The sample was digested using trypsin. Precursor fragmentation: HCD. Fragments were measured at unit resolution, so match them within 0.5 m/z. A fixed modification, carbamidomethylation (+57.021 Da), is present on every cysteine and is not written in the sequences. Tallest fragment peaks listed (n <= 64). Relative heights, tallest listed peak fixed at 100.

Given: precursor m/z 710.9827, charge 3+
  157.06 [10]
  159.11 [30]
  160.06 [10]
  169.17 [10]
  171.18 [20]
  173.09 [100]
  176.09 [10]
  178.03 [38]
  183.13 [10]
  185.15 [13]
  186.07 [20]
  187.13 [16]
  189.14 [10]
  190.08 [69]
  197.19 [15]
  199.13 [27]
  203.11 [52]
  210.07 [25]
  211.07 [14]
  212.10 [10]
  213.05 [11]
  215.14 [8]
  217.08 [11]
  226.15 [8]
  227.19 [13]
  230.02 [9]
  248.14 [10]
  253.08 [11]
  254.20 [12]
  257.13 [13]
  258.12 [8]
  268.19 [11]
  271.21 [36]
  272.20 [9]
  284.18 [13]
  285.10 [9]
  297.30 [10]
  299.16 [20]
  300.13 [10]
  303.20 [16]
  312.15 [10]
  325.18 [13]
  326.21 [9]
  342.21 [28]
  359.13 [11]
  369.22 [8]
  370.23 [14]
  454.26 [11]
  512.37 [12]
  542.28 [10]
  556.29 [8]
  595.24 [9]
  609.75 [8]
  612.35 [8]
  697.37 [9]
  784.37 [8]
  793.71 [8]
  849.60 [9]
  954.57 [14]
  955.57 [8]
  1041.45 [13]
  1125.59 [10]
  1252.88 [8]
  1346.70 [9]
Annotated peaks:
159.11  imm. W
173.09  y2-NH3+
186.07  b3+
190.08  y2+
271.21  a4+
299.16  b4+
303.20  y3+
342.21  a5+
370.23  b5+
556.29  b6+
595.24  b7-H2O+
793.71  b15++
First choice: GAGLAWGVHDCQSCSELLGN
ID confidence: high, 90%
Elemental formula: C88H135N27O31S2; Monoisotopic mass: 2129.9259 Da; Mass error: +0.2 ppm; Intensity explained: 35%; Bonds covered: 7 of 19; Neutral mass: 2129.926 Da; Cleavage: one end was not made by the enzyme